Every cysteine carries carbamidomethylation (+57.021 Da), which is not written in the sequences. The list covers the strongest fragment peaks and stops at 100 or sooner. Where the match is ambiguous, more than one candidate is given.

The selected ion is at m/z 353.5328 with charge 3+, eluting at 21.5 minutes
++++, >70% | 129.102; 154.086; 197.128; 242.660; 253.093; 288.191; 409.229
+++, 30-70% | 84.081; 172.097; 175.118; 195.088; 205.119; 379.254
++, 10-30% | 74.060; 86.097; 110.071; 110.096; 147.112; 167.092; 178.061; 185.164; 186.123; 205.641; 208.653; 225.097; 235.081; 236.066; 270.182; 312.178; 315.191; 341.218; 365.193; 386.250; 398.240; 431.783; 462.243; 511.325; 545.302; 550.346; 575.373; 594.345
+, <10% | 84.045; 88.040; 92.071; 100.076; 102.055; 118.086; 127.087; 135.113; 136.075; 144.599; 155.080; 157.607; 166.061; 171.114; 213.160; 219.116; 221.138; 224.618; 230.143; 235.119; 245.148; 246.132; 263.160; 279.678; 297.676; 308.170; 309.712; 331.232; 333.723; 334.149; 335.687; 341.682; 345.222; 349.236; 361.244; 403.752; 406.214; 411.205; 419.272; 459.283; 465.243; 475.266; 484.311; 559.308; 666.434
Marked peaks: y1 (175.12), y2 (312.18), y3 (409.23), y3++ (205.12), y5 (594.35), y5++ (297.68), y7++ (403.75), y8+++ (315.19), b2 (253.09), b4 (465.24), b2-H2O (235.08), b3-H2O (334.15), a1 (88.04), a2 (225.10), int VLG (270.18), K-NH3 immonium (84.08), L/I immonium (86.10), H immonium (110.07)
Peptide call: DHVLGKPHR 99%
Elemental formula: C46H75N17O12 | Theoretical neutral mass: 1057.5781 Da | Intensity explained: 32% | Protein match: Type III restriction enzyme, res subunit (RAM_13115, A0A9R0U7Z5) | Protein positions: 403-411 | Neutral mass: 1057.577 Da | Stretches of unproven order: V3-L4, G5-K6

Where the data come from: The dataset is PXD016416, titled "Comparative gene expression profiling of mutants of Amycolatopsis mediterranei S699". The sample was obtained from Amycolatopsis mediterranei S699. Conditions of this sample: material: cells. The protein sample was treated with trypsin for digestion. These spectra were measured on Q Exactive.